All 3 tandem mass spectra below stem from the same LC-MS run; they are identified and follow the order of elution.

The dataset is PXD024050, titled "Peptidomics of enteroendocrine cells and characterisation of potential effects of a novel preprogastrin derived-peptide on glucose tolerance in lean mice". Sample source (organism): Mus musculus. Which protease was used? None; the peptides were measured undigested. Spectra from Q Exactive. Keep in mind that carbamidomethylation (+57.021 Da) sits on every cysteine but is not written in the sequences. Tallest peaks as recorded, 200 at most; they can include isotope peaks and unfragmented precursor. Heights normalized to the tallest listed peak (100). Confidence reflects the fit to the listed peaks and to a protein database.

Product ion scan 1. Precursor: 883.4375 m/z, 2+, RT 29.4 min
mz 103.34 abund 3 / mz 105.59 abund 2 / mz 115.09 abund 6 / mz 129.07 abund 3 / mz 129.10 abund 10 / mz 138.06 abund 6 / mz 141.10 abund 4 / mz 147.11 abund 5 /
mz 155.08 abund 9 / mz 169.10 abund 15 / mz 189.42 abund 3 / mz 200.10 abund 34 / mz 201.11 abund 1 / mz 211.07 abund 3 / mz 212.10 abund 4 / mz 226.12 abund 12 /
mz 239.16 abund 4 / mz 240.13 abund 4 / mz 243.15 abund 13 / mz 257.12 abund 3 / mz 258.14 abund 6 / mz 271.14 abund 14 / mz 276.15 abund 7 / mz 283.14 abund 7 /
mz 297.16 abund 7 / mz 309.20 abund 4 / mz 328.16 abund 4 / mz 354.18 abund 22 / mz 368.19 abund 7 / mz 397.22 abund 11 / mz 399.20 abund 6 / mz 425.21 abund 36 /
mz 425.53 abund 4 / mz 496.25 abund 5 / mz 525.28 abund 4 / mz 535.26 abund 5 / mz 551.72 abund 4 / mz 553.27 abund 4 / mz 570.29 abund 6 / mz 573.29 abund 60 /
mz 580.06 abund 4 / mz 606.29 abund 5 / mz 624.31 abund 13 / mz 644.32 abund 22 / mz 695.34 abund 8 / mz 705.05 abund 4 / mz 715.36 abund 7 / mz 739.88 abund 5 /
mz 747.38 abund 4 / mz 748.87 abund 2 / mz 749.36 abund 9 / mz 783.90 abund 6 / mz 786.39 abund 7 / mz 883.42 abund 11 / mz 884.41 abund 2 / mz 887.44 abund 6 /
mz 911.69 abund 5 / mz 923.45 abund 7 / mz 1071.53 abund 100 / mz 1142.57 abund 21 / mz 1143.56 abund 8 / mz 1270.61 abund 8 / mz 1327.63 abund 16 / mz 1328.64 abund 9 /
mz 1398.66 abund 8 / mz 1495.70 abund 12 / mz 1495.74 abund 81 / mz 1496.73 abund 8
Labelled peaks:
mz,ion
147.11,y1 +K
276.15,y2 +E
573.29,y5 +PAE
644.32,y6 +A
715.36,y7 +A
786.39,y8 +A
887.44,y9 +T
1071.53,y11 +PS
1142.57,y12 +A
1270.61,y14 +GA
1327.63,y15 +G
1398.66,y16 +A
1495.74,y17 +P
783.90,y18^2 +A
129.07,b2 +AG
200.10,b3 +A
271.14,b4 +A
368.19,b5 +P
496.25,b7 +AG
553.27,b8 +G
624.31,b9 +A
695.34,b10 +A
129.10,y1-18
258.14,y2-18
535.26,b8-18
606.29,b9-18
243.15,a4
525.28,a8
141.10,internal AP-28
169.10,internal AP
226.12,internal PAG
240.13,internal AAP
257.12,internal AGGA
283.14,internal PAGG
297.16,internal GAAP
354.18,internal PAGGA
425.21,internal PAGGAA
201.11,b3+i
First choice: AGAAPAGGAAPSTAAAPAEEK
Est. probability: 99%
Modified residues: none; Precursor mass error: -2.1 ppm

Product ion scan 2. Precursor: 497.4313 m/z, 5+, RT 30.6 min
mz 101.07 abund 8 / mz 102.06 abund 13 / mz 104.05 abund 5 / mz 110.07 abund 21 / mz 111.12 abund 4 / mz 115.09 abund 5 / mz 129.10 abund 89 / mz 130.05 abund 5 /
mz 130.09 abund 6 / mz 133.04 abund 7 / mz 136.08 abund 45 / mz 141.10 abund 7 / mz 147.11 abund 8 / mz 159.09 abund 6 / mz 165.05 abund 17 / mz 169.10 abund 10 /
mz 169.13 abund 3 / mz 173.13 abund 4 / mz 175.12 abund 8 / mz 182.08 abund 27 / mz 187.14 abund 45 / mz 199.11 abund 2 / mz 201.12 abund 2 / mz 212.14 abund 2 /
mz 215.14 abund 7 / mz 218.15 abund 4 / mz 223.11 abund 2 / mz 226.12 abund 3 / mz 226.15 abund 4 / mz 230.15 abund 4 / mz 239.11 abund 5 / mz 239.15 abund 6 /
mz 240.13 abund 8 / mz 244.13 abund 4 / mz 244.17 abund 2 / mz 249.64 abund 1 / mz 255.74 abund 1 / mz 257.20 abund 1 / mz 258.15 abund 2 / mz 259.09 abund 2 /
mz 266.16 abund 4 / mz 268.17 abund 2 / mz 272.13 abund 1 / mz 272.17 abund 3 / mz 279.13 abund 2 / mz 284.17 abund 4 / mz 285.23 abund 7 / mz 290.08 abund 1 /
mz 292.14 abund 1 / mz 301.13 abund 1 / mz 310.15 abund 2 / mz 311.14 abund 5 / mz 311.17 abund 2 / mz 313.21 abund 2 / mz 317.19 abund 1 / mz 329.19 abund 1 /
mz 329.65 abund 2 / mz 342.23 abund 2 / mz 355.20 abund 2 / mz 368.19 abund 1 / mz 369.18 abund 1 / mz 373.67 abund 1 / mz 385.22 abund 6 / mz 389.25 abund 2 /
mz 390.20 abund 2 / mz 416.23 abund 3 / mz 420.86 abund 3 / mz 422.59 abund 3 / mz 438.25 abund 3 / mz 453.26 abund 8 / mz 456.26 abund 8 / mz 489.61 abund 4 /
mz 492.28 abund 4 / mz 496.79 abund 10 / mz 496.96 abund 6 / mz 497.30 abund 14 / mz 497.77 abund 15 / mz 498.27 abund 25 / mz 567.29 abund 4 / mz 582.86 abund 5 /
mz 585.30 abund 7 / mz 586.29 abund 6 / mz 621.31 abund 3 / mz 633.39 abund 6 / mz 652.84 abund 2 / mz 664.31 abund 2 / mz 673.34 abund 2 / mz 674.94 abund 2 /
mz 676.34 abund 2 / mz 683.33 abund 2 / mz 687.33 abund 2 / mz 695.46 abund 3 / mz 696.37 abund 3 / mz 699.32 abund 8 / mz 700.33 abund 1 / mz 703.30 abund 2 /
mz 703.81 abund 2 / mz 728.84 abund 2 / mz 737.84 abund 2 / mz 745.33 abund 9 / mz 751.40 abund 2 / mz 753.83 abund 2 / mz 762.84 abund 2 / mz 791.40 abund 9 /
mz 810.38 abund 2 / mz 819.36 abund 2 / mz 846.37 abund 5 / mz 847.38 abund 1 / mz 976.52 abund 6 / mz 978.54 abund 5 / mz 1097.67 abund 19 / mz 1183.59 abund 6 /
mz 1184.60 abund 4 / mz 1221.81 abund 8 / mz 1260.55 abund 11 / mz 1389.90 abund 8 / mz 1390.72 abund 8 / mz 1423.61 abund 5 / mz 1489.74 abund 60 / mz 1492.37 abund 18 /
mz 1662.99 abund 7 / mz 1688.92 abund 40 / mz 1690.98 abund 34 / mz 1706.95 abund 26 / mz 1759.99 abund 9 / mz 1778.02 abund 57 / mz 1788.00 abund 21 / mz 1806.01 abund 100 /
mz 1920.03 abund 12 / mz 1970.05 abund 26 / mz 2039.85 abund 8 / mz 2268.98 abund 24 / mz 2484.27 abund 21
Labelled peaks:
mz,ion
147.11,y1 +K
284.17,y2 +H
385.22,y3 +T
456.26,y4 +A
585.30,y5 +E
745.33,y6 +C
846.37,y7 +T
2039.85,y16
2268.98,y18 +TK
215.14,b2 +TL
129.10,y1-18
130.09,y1-17
266.16,y2-18
368.19,y3-17
438.25,y4-18
567.29,y5-18
728.84,b12-18^2
810.38,b13-18^2
187.14,a2
102.06,imm(E)
110.07,imm(H)
133.04,imm(C(cam))
136.08,imm(Y)
847.38,y7+i
First choice: TLTKDEYERHNSYTCEATHK
Est. probability: 90%
Modified residues: only the fixed ones; Precursor mass error: +0.7 ppm

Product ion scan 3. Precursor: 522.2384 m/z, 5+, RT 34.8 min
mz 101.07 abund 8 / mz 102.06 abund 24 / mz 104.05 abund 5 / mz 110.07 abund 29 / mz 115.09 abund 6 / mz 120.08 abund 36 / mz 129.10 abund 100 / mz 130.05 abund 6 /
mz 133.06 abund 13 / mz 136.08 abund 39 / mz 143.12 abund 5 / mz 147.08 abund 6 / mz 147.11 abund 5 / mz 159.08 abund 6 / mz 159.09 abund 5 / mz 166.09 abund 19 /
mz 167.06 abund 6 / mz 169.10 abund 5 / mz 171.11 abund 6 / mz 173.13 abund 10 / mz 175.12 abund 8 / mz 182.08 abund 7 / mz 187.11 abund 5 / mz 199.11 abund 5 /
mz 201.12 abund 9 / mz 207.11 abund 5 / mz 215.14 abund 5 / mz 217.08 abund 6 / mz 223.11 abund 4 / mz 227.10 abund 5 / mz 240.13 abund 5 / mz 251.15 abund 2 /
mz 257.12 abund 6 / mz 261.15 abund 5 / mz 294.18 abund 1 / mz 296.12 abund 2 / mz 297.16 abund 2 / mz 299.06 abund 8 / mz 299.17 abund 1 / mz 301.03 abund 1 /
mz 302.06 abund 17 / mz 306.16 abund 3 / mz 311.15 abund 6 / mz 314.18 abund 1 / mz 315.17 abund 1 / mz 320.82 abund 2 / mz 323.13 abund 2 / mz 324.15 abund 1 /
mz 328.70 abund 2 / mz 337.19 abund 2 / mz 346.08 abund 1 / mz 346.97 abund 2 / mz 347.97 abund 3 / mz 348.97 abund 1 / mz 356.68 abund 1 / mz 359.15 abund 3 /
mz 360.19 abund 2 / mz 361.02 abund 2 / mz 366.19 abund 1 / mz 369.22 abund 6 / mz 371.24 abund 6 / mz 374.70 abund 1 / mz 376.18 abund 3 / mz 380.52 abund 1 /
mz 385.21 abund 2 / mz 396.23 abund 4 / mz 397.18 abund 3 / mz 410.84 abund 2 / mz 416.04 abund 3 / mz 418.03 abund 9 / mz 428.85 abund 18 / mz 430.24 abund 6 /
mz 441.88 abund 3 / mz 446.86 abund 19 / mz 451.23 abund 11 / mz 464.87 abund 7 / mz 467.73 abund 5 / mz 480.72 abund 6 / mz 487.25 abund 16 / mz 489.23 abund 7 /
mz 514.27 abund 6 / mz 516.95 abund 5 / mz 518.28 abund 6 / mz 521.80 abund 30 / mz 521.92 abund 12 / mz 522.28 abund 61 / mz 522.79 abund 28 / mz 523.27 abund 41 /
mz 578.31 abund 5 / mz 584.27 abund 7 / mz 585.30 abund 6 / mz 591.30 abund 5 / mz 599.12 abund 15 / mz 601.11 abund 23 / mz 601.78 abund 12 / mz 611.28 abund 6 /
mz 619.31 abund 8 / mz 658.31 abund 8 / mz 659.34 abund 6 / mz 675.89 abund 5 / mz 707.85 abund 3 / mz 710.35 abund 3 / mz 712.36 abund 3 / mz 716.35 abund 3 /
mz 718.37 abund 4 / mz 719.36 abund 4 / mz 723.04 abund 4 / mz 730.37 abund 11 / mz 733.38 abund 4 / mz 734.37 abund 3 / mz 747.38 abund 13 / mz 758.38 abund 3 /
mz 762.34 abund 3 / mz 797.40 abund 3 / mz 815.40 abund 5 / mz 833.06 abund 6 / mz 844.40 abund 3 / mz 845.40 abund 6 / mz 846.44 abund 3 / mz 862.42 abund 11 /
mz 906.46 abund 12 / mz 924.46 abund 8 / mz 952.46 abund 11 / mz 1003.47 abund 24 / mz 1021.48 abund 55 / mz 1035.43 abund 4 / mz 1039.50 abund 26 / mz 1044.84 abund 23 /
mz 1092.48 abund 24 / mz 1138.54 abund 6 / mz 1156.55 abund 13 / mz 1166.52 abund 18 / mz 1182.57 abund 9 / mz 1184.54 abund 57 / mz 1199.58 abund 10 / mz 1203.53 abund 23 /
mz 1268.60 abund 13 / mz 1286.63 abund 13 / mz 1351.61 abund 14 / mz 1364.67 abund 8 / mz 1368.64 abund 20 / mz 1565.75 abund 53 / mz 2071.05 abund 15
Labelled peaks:
mz,ion
133.06,y1 +N
261.15,y2 +K
376.18,y3 +D
619.31,y5 +KD
862.42,y7 +DK
489.23,y8^2 +D
1092.48,y9 +D
815.40,b6
952.46,b7 +H
1039.50,b8 +S
601.78,b9^2 +Y
359.15,y3-17
730.37,y6-17
845.40,y7-17
480.72,y8-17^2
1166.52,y19-17^2
397.18,b3-18
306.16,b5-18^2
797.40,b6-18
467.73,b7-18^2
1021.48,b8-18
1184.54,b9-18
1368.64,b11-18
102.06,a1
924.46,a7
371.24,internal RLT
487.25,internal DDKK
110.07,imm(H)
136.08,imm(Y)
159.09,imm(W)
First choice: EERLTWHSYPSEDDDKKDDKN
Est. probability: 99%
Modified residues: none; Precursor mass error: +1.3 ppm